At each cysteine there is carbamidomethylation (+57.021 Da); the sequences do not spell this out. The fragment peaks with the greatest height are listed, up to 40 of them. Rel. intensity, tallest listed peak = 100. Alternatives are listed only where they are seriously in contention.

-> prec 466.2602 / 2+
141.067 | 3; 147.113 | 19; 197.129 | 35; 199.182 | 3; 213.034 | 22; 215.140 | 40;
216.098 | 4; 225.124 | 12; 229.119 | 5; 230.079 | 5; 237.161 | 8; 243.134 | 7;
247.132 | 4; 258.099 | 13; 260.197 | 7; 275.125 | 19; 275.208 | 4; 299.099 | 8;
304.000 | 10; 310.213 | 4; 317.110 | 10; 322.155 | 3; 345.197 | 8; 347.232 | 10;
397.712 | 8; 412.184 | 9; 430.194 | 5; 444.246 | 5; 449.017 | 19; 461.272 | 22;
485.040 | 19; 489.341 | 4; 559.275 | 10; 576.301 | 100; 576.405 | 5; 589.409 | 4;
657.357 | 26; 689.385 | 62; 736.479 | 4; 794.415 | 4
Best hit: ELIDNSIK
ID confidence: confident
PTMs: none
Error: +3.9 ppm
Cleavages seen: 6 of 7
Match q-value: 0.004
Protein: NADH dehydrogenase [ubiquinone] 1 beta subcomplex subunit 5, mitochondrial isoform X1 (ndufb5, A0AC58JSR1)
Measured neutral mass: 930.506 Da
Ion assignments: 147.113 = y1; 215.140 = a2; 225.124 = b2-18; 229.119 = int ID; 230.079 = int DN; 243.134 = b2; 260.197 = y2; 299.099 = int DNS-18; 317.110 = int DNS; 345.197 = y6(2+); 347.232 = y3; 430.194 = int IDNS; 444.246 = y4-17; 461.272 = y4; 559.275 = y5-17; 576.301 = y5; 689.385 = y6

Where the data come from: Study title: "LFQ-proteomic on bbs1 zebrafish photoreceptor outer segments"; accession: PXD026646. In terms of species, the sample is from Danio rerio. Recorded for this sample: material: photoreceptor outer segments (retina); genotype: wild type sibling; time: adult, 5 months; extract: sucrose gradient enriched outer segments. Digestion protease: trypsin. Precursors were fragmented using HCD; instrument: Q Exactive HF.